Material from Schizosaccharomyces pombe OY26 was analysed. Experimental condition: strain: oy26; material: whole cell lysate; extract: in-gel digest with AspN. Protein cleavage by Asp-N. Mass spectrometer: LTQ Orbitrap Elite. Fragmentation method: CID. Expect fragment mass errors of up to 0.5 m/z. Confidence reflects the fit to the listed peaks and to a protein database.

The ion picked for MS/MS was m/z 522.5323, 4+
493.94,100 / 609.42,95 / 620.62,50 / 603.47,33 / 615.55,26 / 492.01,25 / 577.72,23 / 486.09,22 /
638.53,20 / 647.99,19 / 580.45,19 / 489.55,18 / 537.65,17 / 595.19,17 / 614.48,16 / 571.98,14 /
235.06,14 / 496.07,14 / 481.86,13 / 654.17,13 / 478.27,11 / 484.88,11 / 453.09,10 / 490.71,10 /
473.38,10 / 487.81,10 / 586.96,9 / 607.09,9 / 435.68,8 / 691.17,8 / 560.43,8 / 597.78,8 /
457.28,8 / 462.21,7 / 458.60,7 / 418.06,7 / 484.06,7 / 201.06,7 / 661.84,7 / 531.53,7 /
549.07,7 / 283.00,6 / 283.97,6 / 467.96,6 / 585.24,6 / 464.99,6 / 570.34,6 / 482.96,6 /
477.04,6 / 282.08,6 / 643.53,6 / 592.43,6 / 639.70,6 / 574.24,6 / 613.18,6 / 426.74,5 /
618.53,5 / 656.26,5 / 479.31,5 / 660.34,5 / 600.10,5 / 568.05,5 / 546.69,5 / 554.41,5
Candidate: DFSKLRINDKTMTSKRF
Posterior probability: 0.99
Lower-ranked matches: none in contention
PTMs: none | Error: +0.4 ppm | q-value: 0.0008 | Source protein: Uncharacterized helicase C694.02 (SPAC694.02, Q9P7T8) | Protein positions: 429-445 | Organism: Schizosaccharomyces pombe
Marked peaks: 478.27 -> b4 | 487.81 -> b8++ | 537.65 -> y13+++ or y4 | 580.45 -> y14+++ | 609.42 -> b10++ or y15+++ | 614.48 -> y10++ | 638.53 -> y5 | 639.70 -> y5 isotope